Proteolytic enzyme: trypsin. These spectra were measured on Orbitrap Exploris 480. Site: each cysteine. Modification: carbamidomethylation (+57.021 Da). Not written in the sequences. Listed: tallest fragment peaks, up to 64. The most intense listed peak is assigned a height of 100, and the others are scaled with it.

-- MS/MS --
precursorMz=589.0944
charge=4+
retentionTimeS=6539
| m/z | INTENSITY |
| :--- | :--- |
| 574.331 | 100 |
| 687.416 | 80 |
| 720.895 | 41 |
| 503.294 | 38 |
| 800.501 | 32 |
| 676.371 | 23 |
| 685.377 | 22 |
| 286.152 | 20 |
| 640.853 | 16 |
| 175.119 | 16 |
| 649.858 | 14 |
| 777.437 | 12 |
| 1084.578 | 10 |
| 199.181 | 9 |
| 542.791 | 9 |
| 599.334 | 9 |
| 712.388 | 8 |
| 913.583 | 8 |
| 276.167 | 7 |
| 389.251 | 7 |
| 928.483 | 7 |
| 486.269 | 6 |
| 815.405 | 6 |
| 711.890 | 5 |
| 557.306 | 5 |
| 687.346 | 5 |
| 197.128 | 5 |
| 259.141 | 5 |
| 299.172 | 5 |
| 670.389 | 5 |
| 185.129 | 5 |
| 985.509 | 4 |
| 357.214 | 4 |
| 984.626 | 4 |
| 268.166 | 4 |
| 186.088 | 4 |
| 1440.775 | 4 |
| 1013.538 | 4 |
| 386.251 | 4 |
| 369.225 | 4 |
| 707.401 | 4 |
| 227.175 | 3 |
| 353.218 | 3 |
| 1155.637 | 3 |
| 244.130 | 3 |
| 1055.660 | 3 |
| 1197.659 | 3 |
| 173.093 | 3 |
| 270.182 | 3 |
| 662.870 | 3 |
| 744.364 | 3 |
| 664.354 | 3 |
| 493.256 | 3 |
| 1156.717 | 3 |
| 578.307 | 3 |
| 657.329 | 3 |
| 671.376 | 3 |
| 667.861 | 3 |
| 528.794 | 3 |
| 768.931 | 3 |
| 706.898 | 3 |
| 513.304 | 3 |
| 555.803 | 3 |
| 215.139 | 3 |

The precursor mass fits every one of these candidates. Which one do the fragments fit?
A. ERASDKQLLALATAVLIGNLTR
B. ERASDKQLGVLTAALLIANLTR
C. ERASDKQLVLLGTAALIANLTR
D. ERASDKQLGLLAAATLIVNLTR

B: ERASDKQLGVLTAALLIANLTR. Number of matched b and y ions: 8 for A, 26 for B, 12 for C and 10 for D.

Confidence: high
Peaks accounted for:
173.09: int. TA
175.12: y(1)
185.13: int. AL
186.09: int. AN
197.13: int. LT-18
199.18: int. LL-28
215.14: int. LT
227.18: int. LL
244.13: int. DK
259.14: y(2)-17
270.18: int. LGV
276.17: y(2)
286.15: b(2)
299.17: int. QLG
357.21: int. LTAA
389.25: y(3)
486.27: y(4)-17
493.26: b(9)^2
503.29: y(4)
542.79: b(10)^2
557.31: y(5)-17
574.33: y(5)
599.33: b(11)^2
640.85: b(12)-18^2
649.86: b(12)^2
670.39: y(6)-17
676.37: b(13)-18^2
685.38: b(13)^2
687.35: b(6)
687.42: y(6)
711.89: b(14)-18^2
712.39: b(14)-17^2
720.90: b(14)^2
768.93: b(15)-17^2
777.44: b(15)^2
800.50: y(7)
815.41: b(7)
913.58: y(8)
928.48: b(8)
984.63: y(9)
985.51: b(9)
1055.66: y(10)
1084.58: b(10)
1156.72: y(11)
1197.66: b(11)
1440.78: b(14)